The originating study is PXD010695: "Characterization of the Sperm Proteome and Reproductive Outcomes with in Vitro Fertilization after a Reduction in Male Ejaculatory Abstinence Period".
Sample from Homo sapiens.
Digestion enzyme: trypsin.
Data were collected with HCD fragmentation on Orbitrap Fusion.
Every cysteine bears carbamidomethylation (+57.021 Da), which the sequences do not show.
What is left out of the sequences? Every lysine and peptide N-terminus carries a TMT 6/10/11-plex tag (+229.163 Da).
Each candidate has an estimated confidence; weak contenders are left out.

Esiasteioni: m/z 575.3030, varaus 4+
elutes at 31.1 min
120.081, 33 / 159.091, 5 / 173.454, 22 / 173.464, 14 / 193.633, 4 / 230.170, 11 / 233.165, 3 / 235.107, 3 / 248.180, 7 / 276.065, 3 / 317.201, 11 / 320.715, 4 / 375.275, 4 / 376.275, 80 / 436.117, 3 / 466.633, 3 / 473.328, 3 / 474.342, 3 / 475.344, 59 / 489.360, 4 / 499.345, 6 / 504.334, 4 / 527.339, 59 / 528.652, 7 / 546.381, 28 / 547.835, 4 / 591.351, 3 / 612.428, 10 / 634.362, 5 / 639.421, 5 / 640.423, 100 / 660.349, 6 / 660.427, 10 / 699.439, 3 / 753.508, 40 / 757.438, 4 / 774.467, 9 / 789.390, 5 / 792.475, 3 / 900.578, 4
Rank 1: SPLIIFSDCDM(+15.99)NNAVK
ID confidence: 0.99
Chemical formula: C94[13C]8H166N22[15N]2O31S2 | Calculated monoisotopic mass: 2297.1801 Da | Intensity explained: 79% | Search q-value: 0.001 | Order not shown by the fragments: P2-L3, S7-M11
Fragment matches: Imm-F (120.081), intact tag (230.170), internal-FS (235.107), internal-DC (276.065), b1 (317.201), y1 (376.275), y2 (475.344), a3 (499.345), b3 (527.339), y3 (546.381), a4 (612.428), b4 (640.423), y4 (660.427), b5 (753.508), y5-NH3 (757.438), y5 (774.467), b6 (900.578)